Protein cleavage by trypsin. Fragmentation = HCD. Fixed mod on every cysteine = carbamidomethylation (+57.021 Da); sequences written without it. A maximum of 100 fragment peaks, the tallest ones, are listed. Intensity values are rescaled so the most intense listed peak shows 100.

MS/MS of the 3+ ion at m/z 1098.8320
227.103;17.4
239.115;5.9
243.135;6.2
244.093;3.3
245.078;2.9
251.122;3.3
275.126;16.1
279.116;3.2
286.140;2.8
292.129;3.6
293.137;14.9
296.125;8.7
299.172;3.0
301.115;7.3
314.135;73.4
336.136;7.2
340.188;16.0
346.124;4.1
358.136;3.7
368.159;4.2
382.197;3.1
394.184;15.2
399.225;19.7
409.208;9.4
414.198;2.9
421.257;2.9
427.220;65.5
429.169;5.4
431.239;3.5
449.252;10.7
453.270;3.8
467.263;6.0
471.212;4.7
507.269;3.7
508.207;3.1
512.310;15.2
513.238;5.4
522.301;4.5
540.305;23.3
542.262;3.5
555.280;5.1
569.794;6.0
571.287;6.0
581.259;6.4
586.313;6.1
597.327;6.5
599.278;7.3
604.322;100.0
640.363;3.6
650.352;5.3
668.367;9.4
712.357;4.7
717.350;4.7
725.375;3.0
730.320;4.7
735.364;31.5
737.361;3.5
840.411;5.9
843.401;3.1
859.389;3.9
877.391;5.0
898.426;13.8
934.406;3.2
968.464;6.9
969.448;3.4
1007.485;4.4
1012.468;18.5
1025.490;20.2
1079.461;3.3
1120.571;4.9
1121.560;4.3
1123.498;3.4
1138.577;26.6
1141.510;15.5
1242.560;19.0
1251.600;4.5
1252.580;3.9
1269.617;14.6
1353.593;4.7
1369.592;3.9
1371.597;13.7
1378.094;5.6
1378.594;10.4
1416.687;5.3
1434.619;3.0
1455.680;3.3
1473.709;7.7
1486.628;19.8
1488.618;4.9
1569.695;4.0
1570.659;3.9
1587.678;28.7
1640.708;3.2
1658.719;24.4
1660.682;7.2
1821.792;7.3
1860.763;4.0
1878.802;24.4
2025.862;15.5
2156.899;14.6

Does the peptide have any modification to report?
No modifications to list.

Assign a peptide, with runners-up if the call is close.
1. SPELIGAGDQGIMFGYATDETENYMPLTHH [0.98]

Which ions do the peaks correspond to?
604.32 = y5; 314.14 = b3; 427.22 = b4; 735.36 = y6; 1587.68 = y13; 1138.58 = b12; 1878.80 = y16; 1658.72 = y14; 540.31 = b5; 1025.49 = b11; 1486.63 = y12; 399.23 = a4; 1242.56 = y10; 1012.47 = y8; 227.10 = internal PE; 275.13 = y2-18; 340.19 = internal PEL; 2025.86 = y17; 1141.51 = y9; 394.18 = y3; 512.31 = a5; 293.14 = y2; 1269.62 = b13; 2156.90 = y18; 898.43 = y7; 1371.60 = y11; 449.25 = internal PLTH; 1378.59 = y25^2+ 13C; 668.37 = b7; 409.21 = b4-18; 296.13 = b3-18; 1473.71 = b15; 301.12 = internal GDQ; 1821.79 = y15; 336.14 = internal MFG; 968.46 = b10; 597.33 = b6; 243.14 = internal EL; 586.31 = y5-18; 239.12 = internal TH; 840.41 = b9; 1378.09 = y25^2+; 1416.69 = b14; 650.35 = b7-18; 1120.57 = b12-18; 1353.59 = y11-18; 717.35 = y6-18; 1251.60 = b13-18; 1007.49 = b11-18; 1121.56 = b12-17; 368.16 = internal FGY; 346.12 = internal TDE; 1252.58 = b13-17; 1369.59 = y25-17^2+; 1570.66 = y13-17; 453.27 = internal PELI; 507.27 = y4; 358.14 = internal GDQG; 640.36 = a7; 292.13 = internal GYA; 1123.50 = y9-18; 251.12 = internal MF-28; 244.09 = internal DQ; 1640.71 = y14-18; 279.12 = internal MF; 508.21 = internal TENY; 299.17 = internal QGI; 245.08 = internal DE; 414.20 = internal DQGI; 286.14 = a3

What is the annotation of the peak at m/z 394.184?
m/z 394.184: y3, the last 3 residues (THH), charge 1+.

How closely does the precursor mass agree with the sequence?
Theory gives m/z 1098.8288; the error is then +2.9 ppm.

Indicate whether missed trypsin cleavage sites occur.
Zero.

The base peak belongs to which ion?
m/z 604.322, ion y5, the last 5 residues (PLTHH), charge 1+.